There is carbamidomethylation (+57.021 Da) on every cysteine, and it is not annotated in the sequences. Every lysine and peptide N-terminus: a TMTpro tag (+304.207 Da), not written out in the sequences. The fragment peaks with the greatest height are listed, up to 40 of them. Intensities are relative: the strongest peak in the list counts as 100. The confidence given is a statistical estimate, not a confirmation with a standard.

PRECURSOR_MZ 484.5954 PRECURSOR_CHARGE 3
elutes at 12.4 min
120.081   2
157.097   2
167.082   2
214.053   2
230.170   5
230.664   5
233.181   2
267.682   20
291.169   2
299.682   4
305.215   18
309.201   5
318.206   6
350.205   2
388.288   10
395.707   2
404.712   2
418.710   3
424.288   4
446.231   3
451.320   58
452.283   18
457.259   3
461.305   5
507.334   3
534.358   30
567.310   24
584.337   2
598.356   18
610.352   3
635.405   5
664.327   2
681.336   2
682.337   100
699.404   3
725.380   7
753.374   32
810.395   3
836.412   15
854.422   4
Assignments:
451.320  y1
598.356  y2
299.682  y2^2
699.404  y3
350.205  y3^2
452.283  b1
567.310  b2
682.337  b3
753.374  b4
854.422  b5
534.358  y2-64
267.682  y2-64^2
291.169  y2-17^2
635.405  y3-64
318.206  y3-64^2
664.327  b3-18
836.412  b5-18
424.288  a1
725.380  a4
120.081  immonium F
305.215  whole tag
Plausible peptides:
- FDDATM[Oxidation]K (99%)
Formula: C51[13C]14H104N10[15N]4O20S
Monoisotopic mass: 1450.7623 Da
Intensity explained: 85%
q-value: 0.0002
Protein match: Calponin-2 (Cnn2, Q08093)
Location: 154-160
Taxon: Mus musculus
Peptide ends: one end was not made by the enzyme
Residues the ladder does not order: none

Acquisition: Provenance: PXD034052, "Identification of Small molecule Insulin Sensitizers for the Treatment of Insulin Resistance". The sample is from Mus musculus. Sample details: multiplex: pooled TMTpro-16plex channels of mixed experimental conditions. Cleavage enzyme: trypsin. Instrument: Orbitrap Eclipse (fragmentation by HCD).